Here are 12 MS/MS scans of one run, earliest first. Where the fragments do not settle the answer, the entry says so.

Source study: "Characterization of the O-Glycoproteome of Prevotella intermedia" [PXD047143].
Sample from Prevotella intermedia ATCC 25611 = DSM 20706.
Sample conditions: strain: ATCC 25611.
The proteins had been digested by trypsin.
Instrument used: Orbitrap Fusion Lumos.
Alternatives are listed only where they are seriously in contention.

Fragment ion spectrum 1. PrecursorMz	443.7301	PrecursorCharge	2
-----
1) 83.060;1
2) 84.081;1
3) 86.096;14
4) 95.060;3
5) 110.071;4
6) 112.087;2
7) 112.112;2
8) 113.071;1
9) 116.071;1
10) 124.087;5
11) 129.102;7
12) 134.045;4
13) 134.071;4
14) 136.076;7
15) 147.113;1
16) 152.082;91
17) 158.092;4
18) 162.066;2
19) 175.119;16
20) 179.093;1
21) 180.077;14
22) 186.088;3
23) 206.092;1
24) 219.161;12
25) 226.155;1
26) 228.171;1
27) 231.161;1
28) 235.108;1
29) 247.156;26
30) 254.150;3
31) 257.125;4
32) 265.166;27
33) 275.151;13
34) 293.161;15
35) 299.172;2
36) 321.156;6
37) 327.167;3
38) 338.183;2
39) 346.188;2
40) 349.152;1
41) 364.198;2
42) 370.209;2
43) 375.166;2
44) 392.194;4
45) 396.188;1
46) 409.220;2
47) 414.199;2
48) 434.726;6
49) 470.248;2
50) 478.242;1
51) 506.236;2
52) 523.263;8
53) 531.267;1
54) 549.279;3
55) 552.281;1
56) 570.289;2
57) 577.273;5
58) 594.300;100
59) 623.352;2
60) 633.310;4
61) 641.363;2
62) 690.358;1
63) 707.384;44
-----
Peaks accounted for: 86.096 imm L/I | 110.071 imm H | 112.087 imm R-NH3 | 136.076 imm Y | 152.082 a(1) | 158.092 y(1)-NH3 | 175.119 y(1) | 180.077 b(1) | 186.088 int. AN | 235.108 int. AY | 257.125 int. ANA | 265.166 a(2) | 275.151 b(2)-H2O | 293.161 b(2) | 299.172 int. IAN | 321.156 y(2)-NH3 | 338.183 y(2) | 346.188 b(3)-H2O | 349.152 int. NAY | 364.198 b(3) | 370.209 int. IANA | 392.194 y(3)-NH3 | 409.220 y(3) | 434.726 precursor-H2O²⁺ | 478.242 b(4) | 506.236 y(4)-NH3 | 523.263 y(4) | 531.267 b(5)-H2O | 549.279 b(5) | 577.273 y(5)-NH3 | 594.300 y(5) | 690.358 y(6)-NH3 | 707.384 y(6)
Possible identities:
- [Acetyl]-HIANAYR (confidence 90%)

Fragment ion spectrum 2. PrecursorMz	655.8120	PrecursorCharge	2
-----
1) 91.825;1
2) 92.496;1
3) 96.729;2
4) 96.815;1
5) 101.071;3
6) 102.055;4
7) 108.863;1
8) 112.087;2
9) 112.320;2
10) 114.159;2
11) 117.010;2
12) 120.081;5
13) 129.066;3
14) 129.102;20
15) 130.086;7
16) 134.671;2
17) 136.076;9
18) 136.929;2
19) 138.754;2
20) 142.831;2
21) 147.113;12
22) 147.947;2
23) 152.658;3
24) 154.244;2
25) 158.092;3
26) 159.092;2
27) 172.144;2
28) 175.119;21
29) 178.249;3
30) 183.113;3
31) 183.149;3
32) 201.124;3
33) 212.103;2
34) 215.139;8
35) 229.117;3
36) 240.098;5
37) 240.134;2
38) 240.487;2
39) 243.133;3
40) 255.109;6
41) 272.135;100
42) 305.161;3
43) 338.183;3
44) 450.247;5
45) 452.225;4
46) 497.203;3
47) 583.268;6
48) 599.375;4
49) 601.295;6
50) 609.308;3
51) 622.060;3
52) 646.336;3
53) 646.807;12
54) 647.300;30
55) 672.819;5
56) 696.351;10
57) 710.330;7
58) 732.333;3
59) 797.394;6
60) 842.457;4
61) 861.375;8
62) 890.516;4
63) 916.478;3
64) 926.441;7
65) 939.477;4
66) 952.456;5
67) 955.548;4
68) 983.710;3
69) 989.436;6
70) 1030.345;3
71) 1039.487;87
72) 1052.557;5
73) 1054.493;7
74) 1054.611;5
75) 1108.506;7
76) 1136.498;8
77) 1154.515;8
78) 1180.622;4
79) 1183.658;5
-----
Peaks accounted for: 101.071 imm Q | 102.055 imm E | 112.087 imm R-NH3 | 120.081 imm F | 158.092 y(1)-NH3 | 175.119 y(1) | 183.113 int. SL-H2O | 201.124 int. SL | 215.139 int. LE-CO | 243.133 int. LE | 255.109 b(2)-NH3 | 272.135 b(2) | 305.161 y(2)-NH3 | 450.247 y(3) | 601.295 b(5) | 646.807 precursor-H2O²⁺ | 647.300 precursor-NH3²⁺ | 710.330 y(5) | 732.333 b(6) | 861.375 b(7) | 952.456 y(7) | 989.436 b(8) | 1039.487 y(8) | 1108.506 a(9) | 1136.498 b(9) | 1154.515 y(9)
Possible identities:
- RN[Deamidated]SLEMEQFR (confidence 90%)

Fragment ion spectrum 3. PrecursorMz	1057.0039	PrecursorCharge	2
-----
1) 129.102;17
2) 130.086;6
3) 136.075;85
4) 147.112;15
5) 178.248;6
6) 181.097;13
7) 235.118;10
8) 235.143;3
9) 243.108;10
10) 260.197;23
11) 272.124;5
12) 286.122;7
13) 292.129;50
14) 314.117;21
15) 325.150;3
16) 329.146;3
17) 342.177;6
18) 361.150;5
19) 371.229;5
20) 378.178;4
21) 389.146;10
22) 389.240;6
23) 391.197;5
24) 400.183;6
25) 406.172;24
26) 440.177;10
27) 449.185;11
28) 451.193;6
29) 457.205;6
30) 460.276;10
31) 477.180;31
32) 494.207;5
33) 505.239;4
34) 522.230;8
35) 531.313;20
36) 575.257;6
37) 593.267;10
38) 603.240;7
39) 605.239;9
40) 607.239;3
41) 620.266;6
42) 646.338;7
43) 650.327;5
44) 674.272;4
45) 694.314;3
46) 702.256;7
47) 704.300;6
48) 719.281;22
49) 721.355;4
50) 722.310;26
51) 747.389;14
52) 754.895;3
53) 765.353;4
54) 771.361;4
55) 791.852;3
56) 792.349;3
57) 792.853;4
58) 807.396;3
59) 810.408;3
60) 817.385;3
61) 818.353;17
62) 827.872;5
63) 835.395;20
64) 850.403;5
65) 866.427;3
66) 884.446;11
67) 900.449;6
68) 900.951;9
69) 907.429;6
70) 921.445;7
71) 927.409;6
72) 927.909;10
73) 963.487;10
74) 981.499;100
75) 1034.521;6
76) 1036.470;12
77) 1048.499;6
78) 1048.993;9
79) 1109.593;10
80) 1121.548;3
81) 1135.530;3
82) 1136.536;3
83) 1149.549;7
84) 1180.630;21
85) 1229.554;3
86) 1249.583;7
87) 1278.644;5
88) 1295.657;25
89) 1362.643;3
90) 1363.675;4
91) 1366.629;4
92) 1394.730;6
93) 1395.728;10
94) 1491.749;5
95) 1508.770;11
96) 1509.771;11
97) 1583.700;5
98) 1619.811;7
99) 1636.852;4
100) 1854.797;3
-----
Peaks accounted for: 129.102 y(1)-H2O | 130.086 y(1)-NH3 | 136.075 imm Y | 147.112 y(1) | 235.118 int. PH | 243.108 int. QN | 260.197 y(2) | 272.124 int. AAE | 286.122 a(3) | 292.129 int. YQ | 314.117 b(3) | 329.146 int. NVD | 342.177 int. QNV | 371.229 y(3)-H2O | 389.240 y(3) | 391.197 int. VYQ | 400.183 int. NVDA | 406.172 int. YQN | 449.185 a(4) | 451.193 int. PHTD | 457.205 int. QNVD | 460.276 y(4) | 477.180 b(4) | 505.239 int. VYQN | 522.230 int. PHTDA | 531.313 y(5) | 593.267 int. PHTDAA | 605.239 b(5) | 646.338 y(6) | 702.256 b(6)-NH3 | 719.281 b(6) | 747.389 y(7) | 754.895 y(14)²⁺ | 791.852 b(14)²⁺ | 792.349 b(14)²⁺+i | 792.853 b(14)²⁺+2i | 810.408 y(15)-NH3²⁺ | 818.353 b(7) | 884.446 y(8) | 900.449 y(16)²⁺ | 900.951 y(16)²⁺+i | 927.409 b(17)²⁺ | 927.909 b(17)²⁺+i | 963.487 y(9)-H2O | 981.499 y(9) | 1048.499 precursor-NH3²⁺ | 1048.993 precursor-NH3²⁺+i | 1109.593 y(10) | 1180.630 y(11) | 1229.554 b(11) | 1295.657 y(12) | 1366.629 b(12) | 1394.730 y(13) | 1491.749 y(14)-NH3 | 1508.770 y(14) | 1509.771 y(14)+i | 1619.811 y(15)-NH3
Possible identities:
- C[Pyro-carbamidomethyl]AVYQNVDAKPHTDAAEIK (confidence 70%)

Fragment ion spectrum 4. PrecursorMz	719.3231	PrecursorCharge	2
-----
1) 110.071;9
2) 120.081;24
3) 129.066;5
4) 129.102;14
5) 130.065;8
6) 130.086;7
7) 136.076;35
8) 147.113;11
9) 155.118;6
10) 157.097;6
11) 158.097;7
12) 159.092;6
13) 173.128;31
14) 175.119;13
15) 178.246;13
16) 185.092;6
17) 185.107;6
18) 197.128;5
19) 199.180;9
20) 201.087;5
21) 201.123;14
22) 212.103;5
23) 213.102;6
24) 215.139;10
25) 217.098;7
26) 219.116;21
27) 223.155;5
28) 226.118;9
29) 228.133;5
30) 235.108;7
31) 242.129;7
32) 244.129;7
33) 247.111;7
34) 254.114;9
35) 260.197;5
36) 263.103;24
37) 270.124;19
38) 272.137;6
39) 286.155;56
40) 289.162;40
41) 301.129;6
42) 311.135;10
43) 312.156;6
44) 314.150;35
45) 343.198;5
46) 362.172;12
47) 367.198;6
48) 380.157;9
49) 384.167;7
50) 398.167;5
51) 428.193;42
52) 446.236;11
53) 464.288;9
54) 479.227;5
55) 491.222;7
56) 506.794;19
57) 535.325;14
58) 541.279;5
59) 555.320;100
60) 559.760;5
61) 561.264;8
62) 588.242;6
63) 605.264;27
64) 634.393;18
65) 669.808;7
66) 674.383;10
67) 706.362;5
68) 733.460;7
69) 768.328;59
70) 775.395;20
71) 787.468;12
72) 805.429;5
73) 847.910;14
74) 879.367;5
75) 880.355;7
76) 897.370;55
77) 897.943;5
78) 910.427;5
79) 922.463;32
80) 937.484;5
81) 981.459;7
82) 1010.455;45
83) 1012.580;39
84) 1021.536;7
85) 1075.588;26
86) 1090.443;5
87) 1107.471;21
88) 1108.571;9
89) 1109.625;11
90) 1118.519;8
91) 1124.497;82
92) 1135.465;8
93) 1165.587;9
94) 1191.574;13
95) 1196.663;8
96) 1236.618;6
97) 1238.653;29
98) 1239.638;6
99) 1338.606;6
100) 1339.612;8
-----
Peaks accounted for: 136.076 imm Y | 159.092 imm W | 175.119 y(1) | 272.137 y(2)-NH3 | 286.155 a(2) | 289.162 y(2) | 314.150 b(2) | 428.193 b(3) | 491.222 y(4) | 541.279 b(4) | 588.242 y(5)-NH3 | 605.264 y(5) | 768.328 y(6) | 879.367 y(7)-H2O | 897.370 y(7) | 1010.455 y(8) | 1107.471 y(9)-NH3 | 1124.497 y(9)
Possible identities:
- [Delta:H(2)C(2)]-TWNLEYNSDNR (confidence 80%)

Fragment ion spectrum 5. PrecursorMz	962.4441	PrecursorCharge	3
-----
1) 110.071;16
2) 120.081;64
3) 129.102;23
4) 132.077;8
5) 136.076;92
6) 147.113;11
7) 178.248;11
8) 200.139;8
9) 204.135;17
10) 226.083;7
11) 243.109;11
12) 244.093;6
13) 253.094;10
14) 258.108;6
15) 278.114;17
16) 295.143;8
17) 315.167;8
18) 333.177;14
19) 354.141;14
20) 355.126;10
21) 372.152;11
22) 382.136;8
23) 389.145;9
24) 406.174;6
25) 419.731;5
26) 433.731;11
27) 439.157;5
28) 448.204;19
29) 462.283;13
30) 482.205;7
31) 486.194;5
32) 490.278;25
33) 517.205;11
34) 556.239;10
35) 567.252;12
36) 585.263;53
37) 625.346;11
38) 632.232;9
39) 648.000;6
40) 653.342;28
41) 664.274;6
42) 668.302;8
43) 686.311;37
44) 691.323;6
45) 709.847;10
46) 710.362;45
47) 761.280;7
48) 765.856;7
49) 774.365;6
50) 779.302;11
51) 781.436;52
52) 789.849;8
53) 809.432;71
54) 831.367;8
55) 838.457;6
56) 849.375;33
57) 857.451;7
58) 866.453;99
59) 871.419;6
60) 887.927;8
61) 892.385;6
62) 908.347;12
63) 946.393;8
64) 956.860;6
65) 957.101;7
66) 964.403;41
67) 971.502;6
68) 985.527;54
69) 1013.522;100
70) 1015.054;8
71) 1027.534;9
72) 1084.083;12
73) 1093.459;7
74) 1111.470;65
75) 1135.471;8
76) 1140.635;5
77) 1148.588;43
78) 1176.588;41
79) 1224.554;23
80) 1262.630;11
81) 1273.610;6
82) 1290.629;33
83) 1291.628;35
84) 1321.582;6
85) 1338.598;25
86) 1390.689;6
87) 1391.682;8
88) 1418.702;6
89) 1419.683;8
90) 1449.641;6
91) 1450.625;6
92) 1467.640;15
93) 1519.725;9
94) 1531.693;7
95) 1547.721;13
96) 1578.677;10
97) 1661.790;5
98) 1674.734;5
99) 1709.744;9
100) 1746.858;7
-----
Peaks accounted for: none
Possible identities: unidentified

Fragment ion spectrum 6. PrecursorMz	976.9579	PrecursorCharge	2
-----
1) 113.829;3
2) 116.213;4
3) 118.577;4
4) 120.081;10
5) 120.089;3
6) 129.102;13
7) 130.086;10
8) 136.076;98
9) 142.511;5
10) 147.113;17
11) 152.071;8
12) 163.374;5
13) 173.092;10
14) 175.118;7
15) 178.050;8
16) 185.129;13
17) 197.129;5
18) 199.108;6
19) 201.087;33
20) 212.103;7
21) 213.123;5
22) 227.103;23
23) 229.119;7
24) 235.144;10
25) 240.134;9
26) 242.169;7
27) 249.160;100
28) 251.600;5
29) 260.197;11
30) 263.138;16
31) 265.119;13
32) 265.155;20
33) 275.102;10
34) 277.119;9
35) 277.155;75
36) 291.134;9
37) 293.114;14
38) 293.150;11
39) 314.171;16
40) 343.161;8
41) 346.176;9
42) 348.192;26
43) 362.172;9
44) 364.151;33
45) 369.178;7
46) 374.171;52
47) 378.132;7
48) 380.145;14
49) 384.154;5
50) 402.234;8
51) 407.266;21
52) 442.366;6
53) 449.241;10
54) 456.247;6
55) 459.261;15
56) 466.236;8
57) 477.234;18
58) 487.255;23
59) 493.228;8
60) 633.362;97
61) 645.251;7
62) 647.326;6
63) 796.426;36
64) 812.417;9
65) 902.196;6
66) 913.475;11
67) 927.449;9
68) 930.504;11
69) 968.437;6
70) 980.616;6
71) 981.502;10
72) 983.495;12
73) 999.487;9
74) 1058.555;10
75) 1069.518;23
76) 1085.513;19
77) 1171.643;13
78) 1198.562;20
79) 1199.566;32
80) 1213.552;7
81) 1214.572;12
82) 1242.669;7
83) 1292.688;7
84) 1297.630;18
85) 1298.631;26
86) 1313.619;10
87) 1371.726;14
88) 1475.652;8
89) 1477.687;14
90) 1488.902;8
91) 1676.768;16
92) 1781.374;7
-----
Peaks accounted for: none
Possible identities: unidentified

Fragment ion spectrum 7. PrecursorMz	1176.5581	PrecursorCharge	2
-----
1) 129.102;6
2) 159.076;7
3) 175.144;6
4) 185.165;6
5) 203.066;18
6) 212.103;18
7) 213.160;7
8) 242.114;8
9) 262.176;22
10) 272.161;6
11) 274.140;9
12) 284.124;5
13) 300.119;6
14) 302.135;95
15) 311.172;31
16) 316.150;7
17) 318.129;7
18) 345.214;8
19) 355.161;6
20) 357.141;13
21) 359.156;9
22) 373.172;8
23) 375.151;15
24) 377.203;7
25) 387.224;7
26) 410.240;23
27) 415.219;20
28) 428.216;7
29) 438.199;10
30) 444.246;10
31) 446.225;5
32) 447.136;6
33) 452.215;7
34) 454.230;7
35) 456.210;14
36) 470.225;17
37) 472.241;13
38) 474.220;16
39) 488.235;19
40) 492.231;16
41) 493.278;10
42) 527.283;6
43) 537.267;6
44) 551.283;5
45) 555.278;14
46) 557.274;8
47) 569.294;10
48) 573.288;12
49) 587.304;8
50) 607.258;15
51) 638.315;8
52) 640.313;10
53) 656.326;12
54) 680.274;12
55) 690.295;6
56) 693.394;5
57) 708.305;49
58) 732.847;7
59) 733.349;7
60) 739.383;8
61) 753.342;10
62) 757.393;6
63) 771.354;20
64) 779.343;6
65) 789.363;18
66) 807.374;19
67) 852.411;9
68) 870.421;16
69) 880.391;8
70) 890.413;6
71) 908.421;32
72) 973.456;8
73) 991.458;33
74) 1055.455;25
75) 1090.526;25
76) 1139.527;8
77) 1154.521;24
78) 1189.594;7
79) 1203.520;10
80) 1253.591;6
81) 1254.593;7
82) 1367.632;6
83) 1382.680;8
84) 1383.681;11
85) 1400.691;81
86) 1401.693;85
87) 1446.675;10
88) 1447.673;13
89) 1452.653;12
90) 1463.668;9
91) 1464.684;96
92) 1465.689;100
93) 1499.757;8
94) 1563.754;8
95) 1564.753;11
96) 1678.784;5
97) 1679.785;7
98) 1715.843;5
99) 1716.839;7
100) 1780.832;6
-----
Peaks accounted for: none
Possible identities: no reliable match

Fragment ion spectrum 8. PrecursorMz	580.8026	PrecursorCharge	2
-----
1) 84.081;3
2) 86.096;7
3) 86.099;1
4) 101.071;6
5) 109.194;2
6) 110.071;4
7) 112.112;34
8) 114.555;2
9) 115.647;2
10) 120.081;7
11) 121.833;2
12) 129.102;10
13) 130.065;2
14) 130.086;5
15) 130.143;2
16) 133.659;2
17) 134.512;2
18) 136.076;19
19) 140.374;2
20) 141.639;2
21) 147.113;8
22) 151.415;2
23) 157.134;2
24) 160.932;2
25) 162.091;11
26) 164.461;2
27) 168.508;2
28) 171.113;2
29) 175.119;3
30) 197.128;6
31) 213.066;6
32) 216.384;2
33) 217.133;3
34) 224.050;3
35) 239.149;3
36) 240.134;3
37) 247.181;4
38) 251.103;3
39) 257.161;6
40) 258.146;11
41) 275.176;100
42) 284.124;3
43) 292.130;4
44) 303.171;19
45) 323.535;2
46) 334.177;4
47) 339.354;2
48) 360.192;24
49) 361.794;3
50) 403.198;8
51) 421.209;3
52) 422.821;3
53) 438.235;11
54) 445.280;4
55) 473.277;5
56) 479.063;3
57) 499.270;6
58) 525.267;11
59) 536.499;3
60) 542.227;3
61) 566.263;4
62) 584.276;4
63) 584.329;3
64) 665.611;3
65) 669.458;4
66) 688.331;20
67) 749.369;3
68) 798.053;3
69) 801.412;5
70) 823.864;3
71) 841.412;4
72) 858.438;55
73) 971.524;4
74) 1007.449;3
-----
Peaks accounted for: 84.081 imm K-NH3 | 86.096 imm L/I | 101.071 imm Q | 129.102 y(1)-H2O | 130.086 y(1)-NH3 | 136.076 imm Y | 147.113 y(1) | 162.091 a(1) | 171.113 int. LG | 251.103 int. YS | 257.161 y(2)-H2O | 258.146 y(2)-NH3 | 275.176 y(2) | 292.130 int. YQ | 303.171 b(2) | 334.177 int. GIY | 360.192 b(3) | 421.209 y(3)-NH3 | 438.235 y(3) | 445.280 a(4) | 473.277 b(4) | 525.267 y(4) | 542.227 int. YSYQ | 688.331 y(5) | 801.412 y(6) | 841.412 y(7)-NH3 | 858.438 y(7) | 971.524 y(8)
Possible identities:
- [Delta:H(2)C(2)]-YLGIYSYQK (confidence 85%)

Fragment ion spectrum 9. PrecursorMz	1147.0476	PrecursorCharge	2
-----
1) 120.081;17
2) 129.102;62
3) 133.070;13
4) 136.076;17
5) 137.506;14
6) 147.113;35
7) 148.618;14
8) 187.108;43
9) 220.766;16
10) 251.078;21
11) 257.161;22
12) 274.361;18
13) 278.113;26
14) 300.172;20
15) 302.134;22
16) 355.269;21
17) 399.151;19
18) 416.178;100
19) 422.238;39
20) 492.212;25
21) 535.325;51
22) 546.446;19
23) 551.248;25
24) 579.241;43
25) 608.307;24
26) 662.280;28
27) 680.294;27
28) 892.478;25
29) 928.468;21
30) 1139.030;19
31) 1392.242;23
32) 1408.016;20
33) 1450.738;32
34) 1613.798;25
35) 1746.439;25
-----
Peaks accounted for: 120.081 imm F | 129.102 y(1)-H2O | 136.076 imm Y | 147.113 y(1) | 257.161 y(2)-H2O | 278.113 int. NY | 302.134 b(2) | 399.151 b(3)-NH3 | 416.178 b(3) | 422.238 y(3) | 535.325 y(4) | 551.248 a(4) | 579.241 b(4) | 662.280 b(5)-H2O | 680.294 b(5) | 892.478 y(7) | 1450.738 y(13) | 1613.798 y(14)
Possible identities:
- DK[Carboxymethyl]NYTYTGTDAIDEIIFQK (confidence 70%)

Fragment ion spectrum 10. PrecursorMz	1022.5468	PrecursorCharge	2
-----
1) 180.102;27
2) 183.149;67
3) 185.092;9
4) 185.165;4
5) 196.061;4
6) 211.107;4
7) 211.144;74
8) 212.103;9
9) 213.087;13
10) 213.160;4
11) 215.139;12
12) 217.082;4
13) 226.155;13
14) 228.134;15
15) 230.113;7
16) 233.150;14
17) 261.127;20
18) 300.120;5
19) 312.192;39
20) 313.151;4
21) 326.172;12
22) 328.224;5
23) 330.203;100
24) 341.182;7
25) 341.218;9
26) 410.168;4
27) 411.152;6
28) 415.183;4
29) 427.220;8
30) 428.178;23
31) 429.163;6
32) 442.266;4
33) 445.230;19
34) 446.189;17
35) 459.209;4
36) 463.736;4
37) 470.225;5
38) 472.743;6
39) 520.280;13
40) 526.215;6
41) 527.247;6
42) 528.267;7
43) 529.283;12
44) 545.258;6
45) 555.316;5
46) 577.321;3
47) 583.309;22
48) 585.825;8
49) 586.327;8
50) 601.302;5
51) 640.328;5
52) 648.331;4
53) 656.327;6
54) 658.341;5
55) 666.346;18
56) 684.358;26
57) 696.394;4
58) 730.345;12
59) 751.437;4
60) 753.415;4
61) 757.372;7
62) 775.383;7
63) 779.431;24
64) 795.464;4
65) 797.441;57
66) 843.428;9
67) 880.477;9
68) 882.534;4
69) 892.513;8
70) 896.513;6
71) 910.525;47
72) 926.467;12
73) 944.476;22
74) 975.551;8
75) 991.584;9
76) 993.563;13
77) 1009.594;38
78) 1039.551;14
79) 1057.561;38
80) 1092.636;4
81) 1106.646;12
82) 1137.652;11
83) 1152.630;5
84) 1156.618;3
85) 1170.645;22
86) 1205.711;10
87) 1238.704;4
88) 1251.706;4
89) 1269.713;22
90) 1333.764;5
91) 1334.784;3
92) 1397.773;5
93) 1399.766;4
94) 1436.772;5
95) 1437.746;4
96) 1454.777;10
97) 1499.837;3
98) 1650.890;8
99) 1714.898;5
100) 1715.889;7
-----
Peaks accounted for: 215.139 y(2)-H2O | 233.150 y(2) | 261.127 b(2) | 312.192 y(3)-H2O | 326.172 int. DPL | 328.224 int. LTI | 330.203 y(3) | 341.182 int. PKD | 341.218 int. LVQ | 415.183 int. TTDP | 427.220 y(4)-H2O | 442.266 int. LVQT | 445.230 y(4) | 446.189 int. QTTD | 459.209 int. DELT | 470.225 int. PKDE | 520.280 b(9)-H2O²⁺ | 528.267 y(5)-H2O | 529.283 b(9)²⁺ | 583.309 int. PKDEL | 585.825 b(10)²⁺ | 586.327 b(10)²⁺+i | 601.302 b(5) | 666.346 b(6)-CH4SO | 684.358 int. PKDELT | 730.345 b(6) | 757.372 y(7)-H2O | 775.383 y(7) | 779.431 b(7)-CH4SO | 843.428 b(7) | 880.477 b(8)-CH4SO | 926.467 b(8)-H2O | 944.476 b(8) | 993.563 b(9)-CH4SO | 1039.551 b(9)-H2O | 1057.561 b(9) | 1106.646 b(10)-CH4SO | 1152.630 b(10)-H2O | 1170.645 b(10) | 1205.711 b(11)-CH4SO | 1251.706 b(11)-H2O | 1269.713 b(11) | 1397.773 b(12) | 1650.890 b(15)-CH4SO | 1714.898 b(15) | 1715.889 b(15)+i
Possible identities:
- IM[Oxidation]PKDELTILVQTTDPLT (confidence 99%)

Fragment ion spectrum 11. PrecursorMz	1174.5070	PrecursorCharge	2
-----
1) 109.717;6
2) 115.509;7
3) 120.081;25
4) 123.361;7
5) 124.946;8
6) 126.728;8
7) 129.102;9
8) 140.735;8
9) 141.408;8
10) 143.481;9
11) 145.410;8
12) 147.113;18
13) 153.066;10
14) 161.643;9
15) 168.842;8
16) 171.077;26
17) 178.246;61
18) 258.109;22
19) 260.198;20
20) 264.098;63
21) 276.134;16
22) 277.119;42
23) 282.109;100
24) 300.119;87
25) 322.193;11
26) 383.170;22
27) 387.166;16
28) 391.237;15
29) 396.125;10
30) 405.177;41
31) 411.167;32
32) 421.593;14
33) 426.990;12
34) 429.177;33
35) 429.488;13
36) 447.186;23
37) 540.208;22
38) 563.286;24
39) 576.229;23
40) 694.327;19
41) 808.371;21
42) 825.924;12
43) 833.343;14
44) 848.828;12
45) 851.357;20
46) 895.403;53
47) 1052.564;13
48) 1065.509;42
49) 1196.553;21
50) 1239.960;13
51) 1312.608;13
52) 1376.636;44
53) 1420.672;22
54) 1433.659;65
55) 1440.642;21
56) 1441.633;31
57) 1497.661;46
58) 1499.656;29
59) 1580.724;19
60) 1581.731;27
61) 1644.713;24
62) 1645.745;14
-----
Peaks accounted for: 120.081 imm F | 129.102 y(1)-H2O | 147.113 y(1) | 258.109 int. EQ | 260.198 y(2) | 276.134 int. QF | 277.119 int. FE | 282.109 b(2)-H2O | 300.119 b(2) | 387.166 int. QFE-H2O | 391.237 y(3) | 405.177 int. QFE | 429.177 b(3)-H2O | 447.186 b(3) | 563.286 y(5) | 576.229 b(4) | 694.327 y(6) | 808.371 y(7) | 833.343 b(6)-H2O | 851.357 b(6) | 895.403 y(8) | 1065.509 y(10) | 1196.553 y(11) | 1376.636 y(13)-CH4SO | 1433.659 y(14)-CH4SO | 1440.642 y(13) | 1497.661 y(14) | 1580.724 y(15)-CH4SO | 1581.731 y(15)-CH4SO+i | 1644.713 y(15)
Possible identities:
- [Acetyl]-EQFEQFGPM[Oxidation]MGLSNMGDMIK (confidence 75%)

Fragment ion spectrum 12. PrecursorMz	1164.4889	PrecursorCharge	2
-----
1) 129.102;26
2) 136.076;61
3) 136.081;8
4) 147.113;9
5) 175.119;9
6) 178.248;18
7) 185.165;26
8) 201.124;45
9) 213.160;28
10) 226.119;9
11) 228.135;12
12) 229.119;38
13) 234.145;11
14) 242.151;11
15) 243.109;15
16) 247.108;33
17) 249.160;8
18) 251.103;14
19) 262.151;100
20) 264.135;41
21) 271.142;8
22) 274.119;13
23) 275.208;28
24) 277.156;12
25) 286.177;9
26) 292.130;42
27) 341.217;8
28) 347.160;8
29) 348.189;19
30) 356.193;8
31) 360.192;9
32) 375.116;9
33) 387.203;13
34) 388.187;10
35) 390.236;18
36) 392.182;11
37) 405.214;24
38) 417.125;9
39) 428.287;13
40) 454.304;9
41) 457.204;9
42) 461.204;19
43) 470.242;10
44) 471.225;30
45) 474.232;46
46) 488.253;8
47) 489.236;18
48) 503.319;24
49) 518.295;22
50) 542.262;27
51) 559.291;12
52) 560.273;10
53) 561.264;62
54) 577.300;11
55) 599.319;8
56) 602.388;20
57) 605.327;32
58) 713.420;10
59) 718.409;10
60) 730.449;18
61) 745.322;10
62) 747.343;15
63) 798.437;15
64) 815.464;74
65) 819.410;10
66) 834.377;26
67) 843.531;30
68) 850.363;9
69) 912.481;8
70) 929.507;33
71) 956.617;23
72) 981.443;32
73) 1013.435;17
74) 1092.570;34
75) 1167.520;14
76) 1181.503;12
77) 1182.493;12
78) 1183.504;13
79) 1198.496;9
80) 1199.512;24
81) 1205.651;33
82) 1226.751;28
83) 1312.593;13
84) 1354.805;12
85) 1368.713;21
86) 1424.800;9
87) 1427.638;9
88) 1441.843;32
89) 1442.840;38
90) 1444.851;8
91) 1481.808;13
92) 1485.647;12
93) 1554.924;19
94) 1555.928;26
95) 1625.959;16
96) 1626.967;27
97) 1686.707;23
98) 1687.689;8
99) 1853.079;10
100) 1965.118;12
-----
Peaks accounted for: 136.076 imm Y | 175.119 y(1) | 201.124 a(2) | 229.119 b(2) | 262.151 y(2) | 375.116 int. SDGD | 392.182 b(3) | 457.204 y(4)-NH3 | 461.204 b(4)-H2O | 474.232 y(4) | 561.264 y(5) | 747.343 y(6) | 834.377 y(7) | 981.443 y(8) | 1181.503 y(9)-H2O | 1182.493 y(9)-NH3 | 1183.504 y(9)-NH3+i | 1199.512 y(9) | 1312.593 y(10) | 1427.638 y(11) | 1686.707 y(14)
Possible identities:
- DLYSYSDGDIW[Dioxidation]FSWSPDSR (confidence 85%)